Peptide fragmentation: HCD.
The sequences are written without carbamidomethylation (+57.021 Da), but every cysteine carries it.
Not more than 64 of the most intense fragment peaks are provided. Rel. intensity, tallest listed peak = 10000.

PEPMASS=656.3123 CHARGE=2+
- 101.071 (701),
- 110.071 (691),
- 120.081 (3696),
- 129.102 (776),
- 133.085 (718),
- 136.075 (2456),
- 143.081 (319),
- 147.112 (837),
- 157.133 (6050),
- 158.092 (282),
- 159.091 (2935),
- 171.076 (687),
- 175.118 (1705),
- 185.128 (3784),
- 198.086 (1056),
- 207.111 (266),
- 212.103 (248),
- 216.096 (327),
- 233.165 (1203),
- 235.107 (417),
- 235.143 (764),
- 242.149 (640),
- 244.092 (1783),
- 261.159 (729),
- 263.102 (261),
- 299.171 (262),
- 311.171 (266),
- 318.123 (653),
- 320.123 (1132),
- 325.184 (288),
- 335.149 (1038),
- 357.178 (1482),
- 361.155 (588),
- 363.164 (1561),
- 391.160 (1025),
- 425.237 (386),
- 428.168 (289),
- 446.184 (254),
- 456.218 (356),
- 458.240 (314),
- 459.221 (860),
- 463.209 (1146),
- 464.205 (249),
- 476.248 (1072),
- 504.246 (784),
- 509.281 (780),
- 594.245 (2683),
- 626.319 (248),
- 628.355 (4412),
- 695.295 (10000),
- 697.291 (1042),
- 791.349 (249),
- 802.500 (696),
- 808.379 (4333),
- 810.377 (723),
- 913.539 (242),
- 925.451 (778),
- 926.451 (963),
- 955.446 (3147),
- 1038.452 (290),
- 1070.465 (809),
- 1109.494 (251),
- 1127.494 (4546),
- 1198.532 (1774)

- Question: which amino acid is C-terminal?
  Arginine, R.

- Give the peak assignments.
  y1+ +R 175.118 | y2+ +C 335.149 | y3+ +Q 463.209 | y4+ +M 594.245 | y5+ +T 695.295 | y6+ +I 808.379 | y7+ +F 955.446 | y8+ +D 1070.465 | y9+ +G 1127.494 | y10+ +A 1198.532 | b2+ +LA 185.128 | b3+ +G 242.149 | b4+ +D 357.178 | b5+ +F 504.246 | y1-NH3+ 158.092 | y2-NH3+ 318.123 | y3-NH3+ 446.184 | y6-NH3+ 791.349 | y9-H2O+ 1109.494 | a2+ 157.133 | a5+ 476.248 | int. FI-CO 233.165 | int. DF-CO 235.107 | int. AGD 244.092 | int. FI 261.159 | int. DF 263.102 | int. GDF 320.123 | int. TMQ 361.155 | int. AGDF 391.160 | Imm-Q 101.071 | Imm-F 120.081

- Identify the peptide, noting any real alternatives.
  LAGDFITMQCR 99%

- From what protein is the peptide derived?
  Actin-like protein 6A (ACTL6A, O96019), residues 197 to 207.

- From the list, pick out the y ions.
  y1, y2, y3, y4, y5, y6, y7, y8, y9 and y10.

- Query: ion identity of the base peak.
  The ion y5+ accounts for m/z 695.295: the last 5 residues (TMQCR), charge 1+.

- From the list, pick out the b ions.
  b2, b3, b4 and b5.